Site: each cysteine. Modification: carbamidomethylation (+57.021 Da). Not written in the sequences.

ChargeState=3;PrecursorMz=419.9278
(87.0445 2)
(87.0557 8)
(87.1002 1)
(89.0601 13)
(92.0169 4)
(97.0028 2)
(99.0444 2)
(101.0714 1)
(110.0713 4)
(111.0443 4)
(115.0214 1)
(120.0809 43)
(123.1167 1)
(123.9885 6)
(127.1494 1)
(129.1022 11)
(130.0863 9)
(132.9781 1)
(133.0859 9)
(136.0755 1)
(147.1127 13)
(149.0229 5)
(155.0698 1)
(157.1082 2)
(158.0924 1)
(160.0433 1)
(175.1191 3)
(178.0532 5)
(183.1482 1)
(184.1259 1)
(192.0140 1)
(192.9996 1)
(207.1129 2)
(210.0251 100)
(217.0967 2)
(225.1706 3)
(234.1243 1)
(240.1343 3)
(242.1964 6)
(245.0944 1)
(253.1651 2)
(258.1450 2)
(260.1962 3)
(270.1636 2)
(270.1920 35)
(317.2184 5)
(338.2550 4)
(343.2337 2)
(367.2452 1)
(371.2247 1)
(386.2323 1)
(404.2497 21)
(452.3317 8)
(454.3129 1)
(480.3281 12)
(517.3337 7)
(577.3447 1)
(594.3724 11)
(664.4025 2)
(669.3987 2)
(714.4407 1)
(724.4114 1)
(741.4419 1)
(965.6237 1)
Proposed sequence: RLPLNFLSGLK
How sure: very strong, 99%
Other possibilities: none
Modified residues: none; Calculated monoisotopic mass: 1256.7605 Da; Explained intensity: 52%; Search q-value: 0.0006; Neutral mass: 1256.762 Da; Residues the ladder does not order: R1-L2
Peaks accounted for: 87.06 [imm(N)] | 120.08 [imm(F)] | 129.10 [y1-H2O] | 130.09 [y1-NH3] | 147.11 [y1] | 175.12 [b3-H2O 2+] | 184.13 [b3 2+] | 240.13 [internal-LSG-H2O] | 242.20 [a2] | 253.17 [b2-NH3] | 258.15 [internal-LSG] | 260.20 [y2] | 270.19 [b2] | 317.22 [y3] | 367.25 [b3] | 371.22 [b6 2+] | 404.25 [y4] | 452.33 [a4] | 480.33 [b4] | 517.33 [y5] | 577.34 [b5-NH3] | 594.37 [b5] | 664.40 [y6] | 724.41 [b6-NH3] | 741.44 [b6]

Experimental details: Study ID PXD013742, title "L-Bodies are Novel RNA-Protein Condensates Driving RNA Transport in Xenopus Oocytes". Taxon: Xenopus laevis. Conditions of this sample: material: oocyte lysate, cross-linked, size-exclusion void-volume fractions; time: stage II oocyte. Proteolytic enzyme: trypsin. The experiment used Q Exactive as its mass spectrometer.